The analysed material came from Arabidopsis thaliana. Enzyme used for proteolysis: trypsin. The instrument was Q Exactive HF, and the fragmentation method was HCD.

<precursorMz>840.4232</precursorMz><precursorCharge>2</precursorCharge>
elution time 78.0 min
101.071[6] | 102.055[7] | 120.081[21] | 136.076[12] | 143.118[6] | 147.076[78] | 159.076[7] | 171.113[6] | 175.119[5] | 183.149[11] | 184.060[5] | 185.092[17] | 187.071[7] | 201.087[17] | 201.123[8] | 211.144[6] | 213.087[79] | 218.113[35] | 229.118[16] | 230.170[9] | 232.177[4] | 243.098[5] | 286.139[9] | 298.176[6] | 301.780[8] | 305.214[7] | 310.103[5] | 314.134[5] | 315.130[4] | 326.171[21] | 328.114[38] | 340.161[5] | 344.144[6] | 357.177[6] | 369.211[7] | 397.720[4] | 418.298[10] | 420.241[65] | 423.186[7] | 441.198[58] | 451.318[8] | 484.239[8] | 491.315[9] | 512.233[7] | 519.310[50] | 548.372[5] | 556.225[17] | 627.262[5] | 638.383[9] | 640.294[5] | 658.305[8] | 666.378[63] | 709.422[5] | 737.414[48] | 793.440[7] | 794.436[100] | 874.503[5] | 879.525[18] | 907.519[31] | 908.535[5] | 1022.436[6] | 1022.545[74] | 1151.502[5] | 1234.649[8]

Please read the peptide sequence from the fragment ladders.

With a charge of 2+, the precursor at m/z 840.4232 amounts to 1678.832 Da as a neutral molecule.

y ladder from the C-terminus, baseline water + proton = 19.018:
y1 147.076: +128.058 = Q
y2 218.113: +71.037 = A
y? 658.305: +440.192 = an open gap
Gap between the last y ion and the whole peptide (MH+): 1021.53 = an open gap

b ions read from the N-terminal end; the starting point is a proton (1.007):
b1 420.241: +419.234 = D with the terminal +304.21
b2 519.310: +99.069 = V
b3 666.378: +147.068 = F
b4 737.414: +71.036 = A
b5 794.436: +57.022 = G
b6 907.519: +113.083 = L/I
b7 1022.545: +115.026 = D

Sequence with mass gaps: [TMTpro]-DVFAGLD[440.192]AQ. L = Leu or Ile.

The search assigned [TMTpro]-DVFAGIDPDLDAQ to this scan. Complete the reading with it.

The gap of 440.192 is PDLD, calculated 440.191.
Calculated mass 1678.837 Da; observed 1678.832 Da.

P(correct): 99%
Peak assignments: [(147.076, "y1"), (218.113, "y2"), (658.305, "y6"), (420.241, "b1"), (519.310, "b2"), (666.378, "b3"), (737.414, "b4"), (794.436, "b5"), (907.519, "b6"), (1022.545, "b7"), (201.087, "y2-17"), (315.130, "y3-18"), (640.294, "y6-18"), (491.315, "a2"), (638.383, "a3"), (709.422, "a4"), (879.525, "a6"), (143.118, "internal GI-28"), (159.076, "internal DA-28"), (171.113, "internal GI"), (185.092, "internal DP-28"), (187.071, "internal DA"), (201.123, "internal ID-28"), (213.087, "internal DP"), (229.118, "internal ID"), (286.139, "internal GID"), (326.171, "internal IDP"), (328.114, "internal DPD"), (344.144, "internal DLD"), (357.177, "internal AGID"), (441.198, "internal IDPD"), (512.233, "internal PDLDA"), (101.071, "Q immonium"), (120.081, "F immonium"), (305.214, "cleaved tag")]